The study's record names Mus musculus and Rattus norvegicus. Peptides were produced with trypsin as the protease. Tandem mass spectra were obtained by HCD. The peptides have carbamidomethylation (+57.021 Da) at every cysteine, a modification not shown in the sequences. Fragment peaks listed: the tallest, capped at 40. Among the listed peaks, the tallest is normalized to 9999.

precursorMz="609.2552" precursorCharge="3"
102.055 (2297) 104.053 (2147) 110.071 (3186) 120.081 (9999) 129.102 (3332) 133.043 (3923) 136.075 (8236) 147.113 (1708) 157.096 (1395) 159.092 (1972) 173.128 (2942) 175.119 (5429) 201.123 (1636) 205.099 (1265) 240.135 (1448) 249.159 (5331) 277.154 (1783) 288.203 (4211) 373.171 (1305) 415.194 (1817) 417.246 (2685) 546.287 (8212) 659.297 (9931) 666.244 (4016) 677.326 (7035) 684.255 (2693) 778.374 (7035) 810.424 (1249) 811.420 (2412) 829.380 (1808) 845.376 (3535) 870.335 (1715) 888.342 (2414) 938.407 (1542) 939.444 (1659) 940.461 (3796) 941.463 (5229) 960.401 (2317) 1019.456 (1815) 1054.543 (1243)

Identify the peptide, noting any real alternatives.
{"ESSHGGEFGCTMEELR": "confident"}

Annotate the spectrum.
175.119 -> y1+ +R; 288.203 -> y2+ +L; 417.246 -> y3+ +E; 546.287 -> y4+ +E; 677.326 -> y5+ +M; 778.374 -> y6+ +T; 938.407 -> y7+ +C; 684.255 -> b7+; 888.342 -> b9+ +FG; 666.244 -> b7-H2O+; 870.335 -> b9-H2O+; 102.055 -> a1+; 205.099 -> int. FG; 104.053 -> imm(M); 110.071 -> imm(H); 120.081 -> imm(F); 133.043 -> imm(C(cam))

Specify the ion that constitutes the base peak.
Ion imm(F) is the peak at m/z 120.081: the immonium ion of phenylalanine.

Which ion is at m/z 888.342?
m/z 888.342 is labelled b9+, which refers to the first 9 residues (ESSHGGEFG), charge 1+.

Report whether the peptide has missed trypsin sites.
Missed sites: 0.